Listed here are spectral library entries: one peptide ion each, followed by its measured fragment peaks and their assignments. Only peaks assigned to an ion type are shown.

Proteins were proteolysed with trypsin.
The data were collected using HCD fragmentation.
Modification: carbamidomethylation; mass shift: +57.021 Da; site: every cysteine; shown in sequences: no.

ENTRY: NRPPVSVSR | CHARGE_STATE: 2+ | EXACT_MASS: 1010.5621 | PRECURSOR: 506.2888
| m/e | INTENSITY | Ion |
| :-: | :-: | :-: |
| 112.087 | 4 | Imm-R-NH3 |
| 158.092 | 8 | y1-NH3 |
| 175.119 | 29 | y1 |
| 245.124 | 8 | y2-NH3 |
| 254.125 | 52 | b2-NH3 |
| 271.151 | 43 | b2 |
| 322.690 | 4 | y6^2 |
| 371.216 | 32 | y7^2 |
| 449.265 | 3 | y8^2 |
| 497.284 | 20 | p-H2O^2 |
| 497.776 | 34 | p-NH3^2 |
| 564.324 | 4 | b5 |
| 633.344 | 4 | b6-H2O |
| 644.373 | 11 | y6 |
| 651.357 | 8 | b6 |
| 723.416 | 6 | y7-H2O |
| 724.402 | 7 | y7-NH3 |
| 741.425 | 100 | y7 |
| 809.465 | 5 | a8 |
| 819.451 | 2 | b8-H2O |
| 837.458 | 10 | b8 |
END
Posterior probability: 0.99

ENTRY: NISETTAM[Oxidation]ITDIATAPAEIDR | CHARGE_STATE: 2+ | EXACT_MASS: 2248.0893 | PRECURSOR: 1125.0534
| m/e | INTENSITY | Ion |
| :-: | :-: | :-: |
| 175.119 | 15 | y1 |
| 200.139 | 22 | a2 |
| 228.134 | 26 | b2 |
| 290.145 | 8 | y2 |
| 297.155 | 5 | b3-H2O |
| 403.230 | 8 | y3 |
| 699.331 | 8 | b7-H2O |
| 700.361 | 100 | y6 |
| 771.399 | 29 | y7 |
| 847.352 | 6 | b8-NH3 |
| 864.373 | 8 | b8 |
| 872.443 | 37 | y8 |
| 943.482 | 52 | y9 |
| 977.463 | 6 | b9 |
| 1056.563 | 24 | y10 |
| 1093.050 | 7 | p-CH4SO^2 |
| 1171.597 | 19 | y11 |
| 1254.620 | 5 | y12-H2O |
| 1272.636 | 55 | y12 |
| 1385.730 | 25 | y13 |
| 1468.758 | 15 | y14-CH4SO |
| 1532.735 | 18 | y14 |
| 1539.795 | 12 | y15-CH4SO |
| 1704.850 | 8 | y16 |
END
Posterior probability: 0.99

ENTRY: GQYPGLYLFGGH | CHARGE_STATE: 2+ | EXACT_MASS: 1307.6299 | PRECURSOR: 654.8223
| m/e | INTENSITY | Ion |
| :-: | :-: | :-: |
| 110.072 | 13 | Imm-H |
| 120.081 | 47 | Imm-F |
| 136.076 | 48 | Imm-Y |
| 156.077 | 11 | y1 |
| 169.060 | 29 | b2-NH3 |
| 186.087 | 100 | b2 |
| 268.166 | 14 | int. PGL |
| 270.121 | 10 | y3 |
| 349.150 | 8 | b3 |
| 417.185 | 26 | y4 |
| 431.230 | 9 | int. YPGL |
| 480.748 | 22 | y9^2 |
| 530.273 | 16 | y5 |
| 693.335 | 17 | y6 |
| 863.439 | 15 | y8 |
| 960.494 | 52 | y9 |
END
Posterior probability: 0.98

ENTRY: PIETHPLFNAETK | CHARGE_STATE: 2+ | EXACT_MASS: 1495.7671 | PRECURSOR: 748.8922
| m/e | INTENSITY | Ion |
| :-: | :-: | :-: |
| 110.071 | 18 | Imm-H |
| 129.102 | 45 | y1-H2O |
| 130.086 | 14 | y1-NH3 |
| 147.112 | 32 | y1 |
| 183.149 | 43 | a2 |
| 211.144 | 28 | b2 |
| 230.151 | 8 | y2-H2O |
| 248.161 | 31 | y2 |
| 340.187 | 8 | b3 |
| 359.193 | 8 | y3-H2O |
| 441.235 | 15 | b4 |
| 550.300 | 29 | a5 |
| 560.283 | 18 | b5-H2O |
| 562.284 | 12 | y5 |
| 578.292 | 24 | b5 |
| 634.812 | 10 | y11-H2O^2 |
| 709.352 | 8 | y6 |
| 919.486 | 100 | y8 |
| 1038.521 | 8 | y9-H2O |
| 1056.545 | 17 | y9 |
| 1157.583 | 16 | y10 |
| 1249.613 | 12 | b11 |
| 1286.623 | 12 | y11 |
END
Posterior probability: 0.99